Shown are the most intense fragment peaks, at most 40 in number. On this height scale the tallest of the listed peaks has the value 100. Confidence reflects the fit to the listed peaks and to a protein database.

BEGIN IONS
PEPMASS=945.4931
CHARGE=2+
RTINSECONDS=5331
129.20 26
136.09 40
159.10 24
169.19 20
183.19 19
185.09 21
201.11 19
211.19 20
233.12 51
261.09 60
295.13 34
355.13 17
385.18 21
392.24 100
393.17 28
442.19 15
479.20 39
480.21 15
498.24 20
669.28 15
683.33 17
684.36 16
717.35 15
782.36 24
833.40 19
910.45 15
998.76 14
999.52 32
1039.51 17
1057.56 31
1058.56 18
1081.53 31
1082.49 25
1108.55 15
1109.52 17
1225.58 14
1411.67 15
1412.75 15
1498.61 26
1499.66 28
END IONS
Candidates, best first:
1) LPATDGQVKFPAWSPYL [high, 99%]
Monoisotopic mass: 1888.9723 Da
Mass error: -0.4 ppm
Share of listed intensity explained: 59%
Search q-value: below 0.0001
Neutral mass: 1888.972 Da
Residues the ladder does not order: L1-P2, A3-D5, G6-Q7, P11-A12, Y16-L17
Fragment ions:
392.24 y3
136.09 Y immonium
479.20 y4
295.13 y2
1057.56 b10
1499.66 b14 M+1
393.17 y3 M+1
1498.61 b14
782.36 b8
159.10 W immonium
498.24 b5
211.19 b2
183.19 a2
833.40 y7
1058.56 b10 M+1
355.13 a4
683.33 b7
1039.51 b10-H2O
1108.55 y9
1411.67 b13
1412.75 b13 M+1
910.45 b9
1225.58 b12

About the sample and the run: Digested with trypsin. Spectra were acquired by HCD fragmentation; the instrument was Orbitrap Fusion. The fragment scans are low resolution (about ±0.5 m/z).